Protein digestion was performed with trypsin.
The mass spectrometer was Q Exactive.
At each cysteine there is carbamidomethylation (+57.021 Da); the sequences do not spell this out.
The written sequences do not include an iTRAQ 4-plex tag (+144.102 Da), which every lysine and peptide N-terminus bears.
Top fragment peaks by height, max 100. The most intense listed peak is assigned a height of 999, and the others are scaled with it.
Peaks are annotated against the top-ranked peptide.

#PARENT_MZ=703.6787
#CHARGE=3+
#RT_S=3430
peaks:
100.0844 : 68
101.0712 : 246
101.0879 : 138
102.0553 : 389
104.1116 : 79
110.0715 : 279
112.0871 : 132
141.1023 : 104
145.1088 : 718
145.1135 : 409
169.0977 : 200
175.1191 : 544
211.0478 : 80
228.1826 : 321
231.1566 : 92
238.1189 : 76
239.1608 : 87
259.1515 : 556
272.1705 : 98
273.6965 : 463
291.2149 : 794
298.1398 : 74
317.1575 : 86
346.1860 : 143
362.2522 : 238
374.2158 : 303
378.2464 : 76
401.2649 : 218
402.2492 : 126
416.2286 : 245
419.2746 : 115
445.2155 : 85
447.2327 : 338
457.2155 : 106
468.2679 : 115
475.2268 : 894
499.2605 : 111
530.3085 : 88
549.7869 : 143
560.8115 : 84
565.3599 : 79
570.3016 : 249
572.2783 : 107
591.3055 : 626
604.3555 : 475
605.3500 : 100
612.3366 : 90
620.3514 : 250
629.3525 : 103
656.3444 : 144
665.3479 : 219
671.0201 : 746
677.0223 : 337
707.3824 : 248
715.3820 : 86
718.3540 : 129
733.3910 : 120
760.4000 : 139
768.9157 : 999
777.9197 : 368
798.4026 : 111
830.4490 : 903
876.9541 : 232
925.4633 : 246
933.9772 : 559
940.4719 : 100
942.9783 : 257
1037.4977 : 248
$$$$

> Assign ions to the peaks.
mz,ion
768.92,y13-H3PO4++
830.45,y6+
475.23,b3+
291.21,y1+
671.02,prec-H3PO4+++
145.11,tag ion
591.31,b10-H3PO4++
259.15,b1+
604.36,y4+
102.06,E immonium
447.23,a3+
620.35,y10-H3PO4++
101.07,Q immonium
876.95,y15-H3PO4++
401.26,y2-H2O+
169.10,internal-PA
346.19,b2+
549.79,b9++
112.09,R-NH3 immonium
402.25,y2-NH3+
733.39,y5+
419.27,y2+
572.28,b4+
457.22,b3-H2O+
141.10,internal-PA-CO
231.16,a1+
530.31,y3-NH3+
715.38,y5-H2O+
298.14,internal-EPA

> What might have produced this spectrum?
NSEPAEGLRT[+79.9663]PEGQQK
Probability correct: 99%

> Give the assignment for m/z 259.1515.
You are looking at b1+ at m/z 259.1515, which corresponds to the first residue (N), charge 1+.